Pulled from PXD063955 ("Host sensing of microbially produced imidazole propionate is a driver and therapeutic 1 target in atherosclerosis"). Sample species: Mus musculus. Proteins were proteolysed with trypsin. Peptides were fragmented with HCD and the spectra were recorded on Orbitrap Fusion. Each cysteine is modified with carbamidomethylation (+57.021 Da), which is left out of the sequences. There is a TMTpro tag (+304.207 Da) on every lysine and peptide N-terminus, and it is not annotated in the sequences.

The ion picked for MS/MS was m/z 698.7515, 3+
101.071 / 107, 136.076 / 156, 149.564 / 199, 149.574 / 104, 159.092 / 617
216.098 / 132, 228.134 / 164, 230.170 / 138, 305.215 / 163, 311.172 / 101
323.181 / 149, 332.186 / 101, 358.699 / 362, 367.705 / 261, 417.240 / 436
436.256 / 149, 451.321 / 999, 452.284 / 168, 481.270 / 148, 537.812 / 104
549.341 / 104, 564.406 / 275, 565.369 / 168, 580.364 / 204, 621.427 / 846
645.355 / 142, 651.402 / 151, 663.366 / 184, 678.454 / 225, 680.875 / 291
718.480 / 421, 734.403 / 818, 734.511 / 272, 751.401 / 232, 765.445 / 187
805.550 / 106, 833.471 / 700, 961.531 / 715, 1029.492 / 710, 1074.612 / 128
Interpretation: EQTAVQISQALGLK, high, 99%
Elemental formula: C80[13C]14H162N20[15N]4O28; Calculated monoisotopic mass: 2093.2341 Da; Error: -0.7 ppm; Share of listed intensity explained: 49%; Cleavages seen: 10 of 13; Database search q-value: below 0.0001; Protein match: R86 (Serpinb9b, Q9DAV6); Position in protein: 48-61; Measured neutral mass: 2093.233 Da; Stretches of unproven order: E1-T3, S8-Q9
Peak labels: Q immonium at 101.071 | int. SQ at 216.098 | int. VQ at 228.134 | tag ion at 305.215 | y1 at 451.321 | y2 at 564.406 | y3 at 621.427 | b3-H2O at 645.355 | b3 at 663.366 | b4 at 734.403 | y4 at 734.511 | y5 at 805.550 | b5 at 833.471 | b6 at 961.531 | b7 at 1074.612